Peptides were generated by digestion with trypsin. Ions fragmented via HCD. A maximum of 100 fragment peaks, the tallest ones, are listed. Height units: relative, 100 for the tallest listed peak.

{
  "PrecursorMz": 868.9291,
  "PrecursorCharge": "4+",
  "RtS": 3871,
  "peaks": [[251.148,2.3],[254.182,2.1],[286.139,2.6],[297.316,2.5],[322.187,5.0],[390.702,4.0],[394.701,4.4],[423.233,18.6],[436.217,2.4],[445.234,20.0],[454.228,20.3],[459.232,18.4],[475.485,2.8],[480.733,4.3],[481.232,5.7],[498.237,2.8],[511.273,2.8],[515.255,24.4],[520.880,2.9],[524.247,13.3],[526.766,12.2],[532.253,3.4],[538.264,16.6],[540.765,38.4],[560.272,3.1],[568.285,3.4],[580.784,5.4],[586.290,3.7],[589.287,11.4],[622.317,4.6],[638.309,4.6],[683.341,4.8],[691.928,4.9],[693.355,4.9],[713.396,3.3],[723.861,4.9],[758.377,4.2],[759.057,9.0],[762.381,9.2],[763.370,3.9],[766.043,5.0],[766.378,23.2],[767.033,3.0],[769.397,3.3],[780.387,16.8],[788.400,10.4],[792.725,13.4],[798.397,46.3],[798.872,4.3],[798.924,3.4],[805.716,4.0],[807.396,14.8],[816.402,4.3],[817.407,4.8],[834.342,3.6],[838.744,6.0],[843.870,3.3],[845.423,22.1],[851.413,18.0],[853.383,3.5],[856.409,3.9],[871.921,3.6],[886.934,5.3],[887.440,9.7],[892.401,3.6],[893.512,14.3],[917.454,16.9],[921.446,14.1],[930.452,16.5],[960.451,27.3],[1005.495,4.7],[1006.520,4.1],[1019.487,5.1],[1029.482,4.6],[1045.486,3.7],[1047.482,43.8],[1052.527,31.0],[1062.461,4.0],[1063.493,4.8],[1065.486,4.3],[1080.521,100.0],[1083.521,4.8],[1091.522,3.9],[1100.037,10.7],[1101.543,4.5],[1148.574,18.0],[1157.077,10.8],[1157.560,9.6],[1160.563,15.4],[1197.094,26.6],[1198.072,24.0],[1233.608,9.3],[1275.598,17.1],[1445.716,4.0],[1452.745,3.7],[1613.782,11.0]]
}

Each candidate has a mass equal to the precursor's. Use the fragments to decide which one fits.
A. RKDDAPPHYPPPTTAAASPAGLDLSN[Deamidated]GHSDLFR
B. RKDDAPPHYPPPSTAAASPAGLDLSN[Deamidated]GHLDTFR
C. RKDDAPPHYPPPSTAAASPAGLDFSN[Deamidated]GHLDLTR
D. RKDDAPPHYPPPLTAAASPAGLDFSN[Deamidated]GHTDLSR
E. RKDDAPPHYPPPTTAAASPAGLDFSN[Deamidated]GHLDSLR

B (RKDDAPPHYPPPSTAAASPAGLDLSN[Deamidated]GHLDTFR). How many b and y ions match? 17 for A, 37 for B, 27 for C, 16 for D and 16 for E.

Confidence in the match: secure, 99%
Ions assigned: 1080.521 is b9, 798.397 is y24(3+), 1047.482 is y9, 540.765 is b9(2+), 1052.527 is a9, 960.451 is y8, 1197.094 is y24(2+), 515.255 is b4, 845.423 is y7, 454.228 is internal-PPSTA, 423.233 is y3, 459.232 is b8(2+), 851.413 is b16(2+), 1148.574 is y23(2+), 1275.598 is y11, 917.454 is b8, 780.387 is b7, 538.264 is y4, 930.452 is b18(2+), 1160.563 is y10, 807.396 is y15(2+), 921.446 is b18-H2O(2+), 524.247 is y9(2+), 589.287 is b10(2+), 1613.782 is y15, 1157.077 is b23(2+), 1100.037 is y22(2+), 788.400 is y6, 887.440 is b17(2+)+i, 762.381 is b7-H2O, 580.784 is y10(2+), 886.934 is b17(2+), 766.043 is y23(3+), 322.187 is y2, 683.341 is b6, 1063.493 is y31(3+), 1005.495 is b20-H2O(2+), 1029.482 is y9-H2O, 638.309 is y11(2+), 394.701 is y6(2+), 798.872 is y15-NH3(2+), 480.733 is y8(2+), 1445.716 is y13, 390.702 is b7(2+), 1091.522 is y22-NH3(2+), 763.370 is b7-NH3, 586.290 is b5, 532.253 is b9-NH3(2+), 568.285 is b5-H2O, 498.237 is b4-NH3, 286.139 is internal-PST, 251.148 is internal-HL